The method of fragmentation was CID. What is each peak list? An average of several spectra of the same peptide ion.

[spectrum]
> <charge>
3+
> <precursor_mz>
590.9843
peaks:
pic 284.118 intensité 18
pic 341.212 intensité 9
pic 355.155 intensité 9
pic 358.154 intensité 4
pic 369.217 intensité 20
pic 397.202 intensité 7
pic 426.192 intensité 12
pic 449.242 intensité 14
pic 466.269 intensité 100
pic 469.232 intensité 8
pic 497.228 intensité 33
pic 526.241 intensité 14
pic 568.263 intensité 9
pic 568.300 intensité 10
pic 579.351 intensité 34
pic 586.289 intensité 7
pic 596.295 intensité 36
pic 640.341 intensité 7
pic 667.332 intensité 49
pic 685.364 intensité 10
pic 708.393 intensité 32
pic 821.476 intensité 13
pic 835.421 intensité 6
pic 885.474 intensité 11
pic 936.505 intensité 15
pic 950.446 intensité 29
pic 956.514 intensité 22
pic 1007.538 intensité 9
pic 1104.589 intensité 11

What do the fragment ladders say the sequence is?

The precursor appears at m/z 590.9843 with charge 3+; its neutral mass is 1769.931 Da.

y series, reading in from the C-terminus, initial value water plus a proton (19.018):
y(n) 369.217: +350.199 = a gap that this step does not resolve
y(n) 466.269: +97.052 = P
y(n) 579.351: +113.082 = L/I
y(n) 708.393: +129.042 = E
y(n) 821.476: +113.083 = L/I
y(n) 936.505: +115.029 = D
y(n) 1007.538: +71.033 = A
y(n) 1104.589: +97.051 = P
Final y -> MH+: 666.35 = a gap that this step does not resolve

b-ion series, N-terminus onward, starting at 1.007 (a proton):
b(n) 355.155: +354.148 = a gap that this step does not resolve
b(n) 426.192: +71.037 = A
b(n) 497.228: +71.036 = A
b(n) 596.295: +99.067 = V
b(n) 667.332: +71.037 = A
b(n) 835.421: +168.089 = a mass that would fit A + P
b(n) 950.446: +115.025 = D

These singly charged ions give only part of the sequence: [354.148]AAVAPADLELP[350.199]. Each L may be isoleucine.

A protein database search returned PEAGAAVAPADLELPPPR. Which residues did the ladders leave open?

- PEAG: calculated 354.154, observed 354.148
- PPR: calculated 350.207, observed 350.199
Total: 1769.931 Da calculated, 1769.931 Da from the precursor.

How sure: 0.99
Matched peaks:
int(PAD)	284.118
b4	355.155
int(DLE)	358.154
y3	369.217
int(PADL)	397.202
b5	426.192
y4-NH3	449.242
y4	466.269
a6	469.232
b6	497.228
int(PADLE)	526.241
a7	568.300
y5	579.351
b7	596.295
b8	667.332
y6	708.393
y7	821.476
b10	835.421
y8	936.505
b11	950.446
y9	1007.538
y10	1104.589